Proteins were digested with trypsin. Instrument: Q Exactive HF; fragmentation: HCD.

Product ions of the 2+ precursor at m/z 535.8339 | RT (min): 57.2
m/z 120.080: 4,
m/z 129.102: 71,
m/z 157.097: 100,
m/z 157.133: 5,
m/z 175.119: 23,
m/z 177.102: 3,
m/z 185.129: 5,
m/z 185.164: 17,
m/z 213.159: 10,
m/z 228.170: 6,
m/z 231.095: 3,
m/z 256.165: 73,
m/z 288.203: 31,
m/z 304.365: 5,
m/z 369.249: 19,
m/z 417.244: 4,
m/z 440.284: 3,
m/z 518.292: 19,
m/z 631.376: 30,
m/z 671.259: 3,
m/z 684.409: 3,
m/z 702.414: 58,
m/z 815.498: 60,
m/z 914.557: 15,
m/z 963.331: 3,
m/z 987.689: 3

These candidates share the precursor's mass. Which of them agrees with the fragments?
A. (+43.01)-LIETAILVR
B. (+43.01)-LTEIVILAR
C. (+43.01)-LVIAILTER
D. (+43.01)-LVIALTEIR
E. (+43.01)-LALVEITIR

Choose D, (+43.01)-LVIALTEIR. A count of matched b and y ions gives 3 for A, 3 for B, 10 for C, 12 for D and 6 for E.

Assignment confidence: high, 90%
Marked peaks: {"a1+": 129.102, "b1+": 157.097, "internal IA-CO": 157.133, "y1+": 175.119, "internal IA": 185.129, "internal VI-CO": 185.164, "internal VI": 213.159, "a2+": 228.170, "internal TE": 231.095, "b2+": 256.165, "y2+": 288.203, "b3+": 369.249, "y3+": 417.244, "b4+": 440.284, "y4+": 518.292, "y5+": 631.376, "y6-H2O+": 684.409, "y6+": 702.414, "y7+": 815.498, "y8+": 914.557}